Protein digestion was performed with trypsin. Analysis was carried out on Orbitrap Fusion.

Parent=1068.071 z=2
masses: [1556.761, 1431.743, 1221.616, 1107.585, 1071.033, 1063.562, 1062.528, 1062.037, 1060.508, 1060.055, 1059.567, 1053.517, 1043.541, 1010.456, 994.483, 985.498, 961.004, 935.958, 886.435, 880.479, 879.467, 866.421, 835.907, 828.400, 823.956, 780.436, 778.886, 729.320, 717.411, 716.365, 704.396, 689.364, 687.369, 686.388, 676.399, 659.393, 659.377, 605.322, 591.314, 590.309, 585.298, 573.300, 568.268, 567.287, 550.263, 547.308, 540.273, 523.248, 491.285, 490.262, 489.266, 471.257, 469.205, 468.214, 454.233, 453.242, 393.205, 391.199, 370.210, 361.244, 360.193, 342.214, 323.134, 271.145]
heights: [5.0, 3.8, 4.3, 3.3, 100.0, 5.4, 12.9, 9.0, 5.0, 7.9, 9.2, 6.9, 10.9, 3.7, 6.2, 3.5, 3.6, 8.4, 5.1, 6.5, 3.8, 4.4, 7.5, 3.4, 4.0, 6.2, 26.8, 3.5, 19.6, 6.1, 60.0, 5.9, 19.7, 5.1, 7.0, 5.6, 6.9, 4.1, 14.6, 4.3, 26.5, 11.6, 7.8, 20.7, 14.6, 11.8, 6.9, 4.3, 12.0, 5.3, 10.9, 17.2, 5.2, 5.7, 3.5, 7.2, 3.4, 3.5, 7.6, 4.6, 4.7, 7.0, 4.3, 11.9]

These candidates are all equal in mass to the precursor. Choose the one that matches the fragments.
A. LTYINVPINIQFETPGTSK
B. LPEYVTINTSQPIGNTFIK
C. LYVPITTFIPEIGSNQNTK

A

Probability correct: 0.99
Ion assignments: 489.27: y5+ | 590.31: y6+ | 866.42: y8+ | 994.48: y9+ | 1221.62: y11+ | 1431.74: y13+ | 716.37: y13++ | 879.47: y16++ | 961.00: y17++ | 491.29: b4+ | 605.32: b5+ | 704.40: b6+ | 471.26: y5-H2O+ | 360.19: b3-H2O+ | 686.39: b6-H2O+ | 687.37: b6-NH3+ | 676.40: a6+ | 1059.57: parent-NH3++ | 391.20: YIN internal | 490.26: YINV internal